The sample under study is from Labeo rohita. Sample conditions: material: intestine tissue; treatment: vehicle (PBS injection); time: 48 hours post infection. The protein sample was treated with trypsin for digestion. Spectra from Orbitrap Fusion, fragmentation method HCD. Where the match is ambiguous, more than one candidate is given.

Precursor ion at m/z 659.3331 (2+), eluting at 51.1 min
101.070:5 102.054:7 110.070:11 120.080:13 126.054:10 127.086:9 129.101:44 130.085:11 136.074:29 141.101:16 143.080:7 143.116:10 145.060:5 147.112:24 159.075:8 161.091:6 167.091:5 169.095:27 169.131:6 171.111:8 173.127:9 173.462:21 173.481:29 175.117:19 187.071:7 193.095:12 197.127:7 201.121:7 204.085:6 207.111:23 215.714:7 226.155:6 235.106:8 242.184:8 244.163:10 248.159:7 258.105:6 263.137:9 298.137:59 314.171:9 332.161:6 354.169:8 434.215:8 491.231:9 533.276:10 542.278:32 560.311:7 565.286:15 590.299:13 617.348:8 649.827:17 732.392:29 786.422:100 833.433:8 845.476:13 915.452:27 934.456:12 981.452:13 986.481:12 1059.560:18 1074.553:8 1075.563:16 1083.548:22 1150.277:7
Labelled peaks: 175.12 -> y1 +R, 434.22 -> y3 +VC(+57.02), 533.28 -> y4 +V, 590.30 -> y5 +G, 786.42 -> y7 +PV, 915.45 -> y8 +E, 1083.55 -> y10 +PA, 542.28 -> y10^2, 235.11 -> b2 +AY, 332.16 -> b3 +P, 207.11 -> a2, 298.14 -> internal PAE, 102.05 -> immonium E, 136.07 -> immonium Y
Candidate: AYPAEPVGVVC(+57.02)R
How sure: almost certain, 99%
Modified residues: carbamidomethylation on C11 | Molecular formula: C58H92N16O17S | Theoretical neutral mass: 1316.6547 Da | Precursor error: -2.3 ppm | Source protein: UDP-N-acetylhexosamine pyrophosphorylase 1 (ROHU_030728, A0A498LPN6) | Residues: 286-297 | Neutral mass: 1316.652 Da | Order taken from the database: A1-Y2, P6-V7, V10-C11